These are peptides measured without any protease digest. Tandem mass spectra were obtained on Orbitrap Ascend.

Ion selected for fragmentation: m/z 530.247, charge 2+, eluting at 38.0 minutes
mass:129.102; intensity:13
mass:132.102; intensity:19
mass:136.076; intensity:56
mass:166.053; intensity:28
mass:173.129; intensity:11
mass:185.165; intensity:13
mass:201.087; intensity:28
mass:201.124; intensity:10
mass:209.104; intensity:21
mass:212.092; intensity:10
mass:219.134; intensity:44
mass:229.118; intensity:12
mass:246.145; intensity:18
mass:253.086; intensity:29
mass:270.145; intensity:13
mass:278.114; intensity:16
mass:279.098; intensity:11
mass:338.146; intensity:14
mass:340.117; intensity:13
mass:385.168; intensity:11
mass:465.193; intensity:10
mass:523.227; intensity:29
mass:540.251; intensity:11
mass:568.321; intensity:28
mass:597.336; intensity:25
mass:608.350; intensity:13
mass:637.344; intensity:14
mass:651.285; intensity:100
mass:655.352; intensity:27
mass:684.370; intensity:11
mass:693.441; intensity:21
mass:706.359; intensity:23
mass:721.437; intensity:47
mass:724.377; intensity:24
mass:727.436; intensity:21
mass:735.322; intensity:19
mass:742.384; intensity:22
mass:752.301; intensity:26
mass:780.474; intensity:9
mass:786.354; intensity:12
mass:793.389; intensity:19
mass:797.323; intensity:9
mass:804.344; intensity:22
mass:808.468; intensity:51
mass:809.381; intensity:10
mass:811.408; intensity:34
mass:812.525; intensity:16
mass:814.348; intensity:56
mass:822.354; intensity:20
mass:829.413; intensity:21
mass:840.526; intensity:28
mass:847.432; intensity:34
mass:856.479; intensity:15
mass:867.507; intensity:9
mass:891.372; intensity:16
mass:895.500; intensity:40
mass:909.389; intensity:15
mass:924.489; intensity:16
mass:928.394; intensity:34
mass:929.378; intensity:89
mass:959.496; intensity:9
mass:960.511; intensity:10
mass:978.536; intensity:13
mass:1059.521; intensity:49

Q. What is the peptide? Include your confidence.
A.
1. AHEGQQYNI | confident

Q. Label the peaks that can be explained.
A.
b6 651.285
b7 814.348
Imm-Y 136.076
b8 928.394
b5 523.227
b2 209.104
y1 132.102
y2 246.145
b3 338.146
y2-NH3 229.118
a7 786.354
b7-NH3 797.323
Probable second peptide in the scan: RPPIGSISSM(+15.99)/2 at m/z 530.78, with y1 166.053, y2 253.086, y3 340.117, b6 608.350, b7 721.437, b8 808.468, b9 895.500